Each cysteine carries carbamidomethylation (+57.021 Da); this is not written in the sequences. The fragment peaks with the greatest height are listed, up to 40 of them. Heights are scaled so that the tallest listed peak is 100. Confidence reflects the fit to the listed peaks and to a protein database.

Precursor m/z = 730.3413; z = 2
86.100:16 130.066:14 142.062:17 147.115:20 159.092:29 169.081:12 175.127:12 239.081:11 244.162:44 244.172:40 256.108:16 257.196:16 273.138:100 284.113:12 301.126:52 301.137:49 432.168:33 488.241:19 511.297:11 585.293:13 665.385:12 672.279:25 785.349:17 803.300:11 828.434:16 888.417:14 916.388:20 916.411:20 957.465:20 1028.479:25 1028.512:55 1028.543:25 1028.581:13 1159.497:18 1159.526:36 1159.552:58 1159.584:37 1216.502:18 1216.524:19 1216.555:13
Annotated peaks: y1 +K (147.115), y2 +P (244.162), y6 (665.385), y7 +Y (828.434), y8 +E (957.465), y9 +A (1028.512), y10 +M (1159.552), b2 +NW (301.126), b3 +M (432.168), b10 (1216.524), y5-NH3 (511.297), a2 (273.138), immonium W (159.092)
Shortlist:
* NWMAEYHNGLPK (0.99)
Molecular formula: C66H94N18O18S
Theoretical neutral mass: 1458.6714 Da
Precursor mass error: -2.3 ppm
Share of listed intensity explained: 46%
Bonds covered: 7 of 11
Protein match: Ketol-acid reductoisomerase (NADP(+)) (ilvC, A0A423UYU1)
Protein positions: 290-301
Organism: Streptomyces globisporus
Measured neutral mass: 1458.668 Da

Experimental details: The sample analysed here came from Streptomyces globisporus. Sample conditions: material: mycelium; setting: rhizosphere isolate of wild medicinal plants; medium: ISP-4 broth; time: 3 days growth; extract: intracellular proteins, tryptic digest. Proteins were cut into peptides with trypsin. Analysis was carried out on TripleTOF 5600.